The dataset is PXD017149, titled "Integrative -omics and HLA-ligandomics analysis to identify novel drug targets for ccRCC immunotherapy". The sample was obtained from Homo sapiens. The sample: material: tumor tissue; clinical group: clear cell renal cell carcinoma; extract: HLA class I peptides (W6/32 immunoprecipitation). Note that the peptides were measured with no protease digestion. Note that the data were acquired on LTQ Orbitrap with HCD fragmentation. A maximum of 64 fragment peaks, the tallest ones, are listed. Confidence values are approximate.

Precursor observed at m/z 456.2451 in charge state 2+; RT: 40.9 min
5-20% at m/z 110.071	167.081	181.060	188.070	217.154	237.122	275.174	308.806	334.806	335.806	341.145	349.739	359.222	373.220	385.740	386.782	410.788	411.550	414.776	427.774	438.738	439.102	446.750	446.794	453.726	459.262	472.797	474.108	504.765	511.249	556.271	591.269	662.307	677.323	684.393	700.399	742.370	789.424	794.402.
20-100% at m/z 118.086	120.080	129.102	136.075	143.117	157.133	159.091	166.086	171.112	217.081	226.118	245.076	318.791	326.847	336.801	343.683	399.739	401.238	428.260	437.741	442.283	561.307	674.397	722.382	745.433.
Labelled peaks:
y1 118.086
a2 143.117
b2 171.112
y2 217.154
y4 401.238
b5 511.249
b6-NH3 591.269
b7-H2O 677.323
b8 794.402
Candidate: AVDPQPSVV
Reliability: high, 98%
PTMs: none | Formula: C40H66N10O14 | Monoisotopic mass: 910.4760 Da | Backbone bonds with an ion: 4 of 8 | Protein: Perilipin-2 (PLIN2, Q99541) | Protein's organism: Homo sapiens | Order not shown by the fragments: A1-V2, D3-Q5, P6-S7